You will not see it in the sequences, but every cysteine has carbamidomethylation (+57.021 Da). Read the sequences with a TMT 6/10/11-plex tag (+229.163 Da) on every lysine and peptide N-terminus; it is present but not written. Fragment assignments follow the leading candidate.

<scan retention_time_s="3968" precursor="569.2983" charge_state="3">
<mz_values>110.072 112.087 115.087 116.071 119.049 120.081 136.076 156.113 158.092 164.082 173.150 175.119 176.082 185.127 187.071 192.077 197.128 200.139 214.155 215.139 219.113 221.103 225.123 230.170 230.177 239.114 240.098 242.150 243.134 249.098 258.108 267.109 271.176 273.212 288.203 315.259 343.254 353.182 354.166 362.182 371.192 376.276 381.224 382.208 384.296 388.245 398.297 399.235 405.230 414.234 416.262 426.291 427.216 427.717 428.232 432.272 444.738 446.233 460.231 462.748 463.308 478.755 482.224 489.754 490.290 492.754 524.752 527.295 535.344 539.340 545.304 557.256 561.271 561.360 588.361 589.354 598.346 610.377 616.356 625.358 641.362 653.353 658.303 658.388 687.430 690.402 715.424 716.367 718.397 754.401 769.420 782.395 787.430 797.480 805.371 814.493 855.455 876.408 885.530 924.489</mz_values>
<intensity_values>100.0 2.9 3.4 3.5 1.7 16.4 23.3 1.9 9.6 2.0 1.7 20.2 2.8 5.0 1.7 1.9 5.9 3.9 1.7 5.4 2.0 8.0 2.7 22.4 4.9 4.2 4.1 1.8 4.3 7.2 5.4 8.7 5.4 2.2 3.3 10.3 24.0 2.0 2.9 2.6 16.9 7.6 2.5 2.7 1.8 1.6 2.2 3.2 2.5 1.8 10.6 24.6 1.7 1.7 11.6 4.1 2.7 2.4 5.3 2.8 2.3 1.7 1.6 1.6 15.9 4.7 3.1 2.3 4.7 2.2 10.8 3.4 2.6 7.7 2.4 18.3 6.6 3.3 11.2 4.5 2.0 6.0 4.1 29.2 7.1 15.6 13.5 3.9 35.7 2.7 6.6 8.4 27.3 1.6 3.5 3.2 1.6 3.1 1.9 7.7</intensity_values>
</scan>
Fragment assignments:
175.12	y1 +R
288.20	y2 +L
416.26	y3 +Q
545.30	y4 +E
658.39	y5 +L
787.43	y6 +E
924.49	y7 +H
462.75	y7++
343.25	b1 +L
490.29	b2 +M(ox)
653.35	b3 +Y
782.40	b4 +E
460.23	b5++ +H
524.75	b6++ +E
158.09	y1-NH3
271.18	y2-NH3
399.24	y3-NH3
527.30	y4-H2O
641.36	y5-NH3
769.42	y6-H2O
426.29	b2-CH4SO
589.35	b3-CH4SO
718.40	b4-CH4SO
855.46	b5-CH4SO
315.26	a1
625.36	a3
754.40	a4
214.16	int. QL-CO
215.14	int. EL-CO
225.12	int. EL-H2O
239.11	int. EH-CO
240.10	int. EQ-H2O
242.15	int. QL
243.13	int. EL
249.10	int. EH-H2O
258.11	int. EQ
267.11	int. EH
353.18	int. LEQ-H2O
371.19	int. LEQ
110.07	imm. H
112.09	imm. R-NH3
136.08	imm. Y
230.17	whole tag
Candidates, best first:
1. LM(ox)YEHELEQLR: very strong, 99%
Modified residues: oxidation on M2 | Molecular formula: C72[13C]4H121N18[15N]O23S | Precursor error: +1.3 ppm | Intensity explained: 69% | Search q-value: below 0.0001 | From protein: Kinesin-like protein KIF13B (KIF13B, Q9NQT8) | Measured neutral mass: 1704.873 Da | Residues the ladder does not order: none

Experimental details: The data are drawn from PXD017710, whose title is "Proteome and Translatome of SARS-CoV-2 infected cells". Sample: Homo sapiens. Methanol/chloroform precipitation, urea lysis, LysC/trypsin digestion, C18 SepPak desalting, TMT labelling, pooling, high-pH reversed-phase fractionation (8 fractions); Q Exactive HF. Experimental condition: run type: fraction series; material: cells; fraction: 3. The proteins underwent trypsin digestion. The peptide ions were fragmented by HCD; the mass spectrometer was Q Exactive HF.